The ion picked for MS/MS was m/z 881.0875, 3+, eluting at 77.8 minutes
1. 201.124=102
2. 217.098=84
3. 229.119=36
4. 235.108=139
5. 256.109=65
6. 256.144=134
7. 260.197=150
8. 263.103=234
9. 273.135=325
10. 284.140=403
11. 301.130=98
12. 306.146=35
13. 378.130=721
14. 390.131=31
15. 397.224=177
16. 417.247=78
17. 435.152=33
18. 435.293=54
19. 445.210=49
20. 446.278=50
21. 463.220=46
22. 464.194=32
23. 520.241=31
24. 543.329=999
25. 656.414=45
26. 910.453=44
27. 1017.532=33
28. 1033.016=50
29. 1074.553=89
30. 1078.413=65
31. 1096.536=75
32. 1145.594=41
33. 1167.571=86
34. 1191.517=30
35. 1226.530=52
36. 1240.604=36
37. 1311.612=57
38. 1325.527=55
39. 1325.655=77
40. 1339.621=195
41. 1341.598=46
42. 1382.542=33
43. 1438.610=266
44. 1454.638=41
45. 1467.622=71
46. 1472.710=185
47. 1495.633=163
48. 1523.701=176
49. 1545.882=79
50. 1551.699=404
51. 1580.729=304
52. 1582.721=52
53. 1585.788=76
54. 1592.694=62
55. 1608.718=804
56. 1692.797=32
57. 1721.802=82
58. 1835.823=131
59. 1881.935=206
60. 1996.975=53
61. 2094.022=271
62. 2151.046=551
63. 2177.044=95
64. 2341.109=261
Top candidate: FDDLGPDSGEEFRDEYLIPWLK - 90%
Elemental formula: C122H173N27O39
Bonds covered: 10 of 21
Precursor neutral mass: 2640.241 Da
Residues whose order the peaks leave open: F1-D2, S8-L17, L21-K22
Annotation:
- y2, 260.197
- y3, 446.278
- y4, 543.329
- y5, 656.414
- y15, 1881.935
- y16, 1996.975
- y17, 2094.022
- y18, 2151.046
- b2, 263.103
- b3, 378.130
- a2, 235.108
- int IPW, 397.224

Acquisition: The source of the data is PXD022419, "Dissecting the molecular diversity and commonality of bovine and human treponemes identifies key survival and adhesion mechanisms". Recorded for this sample: organism: Treponema phagedenis; material: cell pellet. The proteins were cleaved with trypsin. Which instrument? Q Exactive.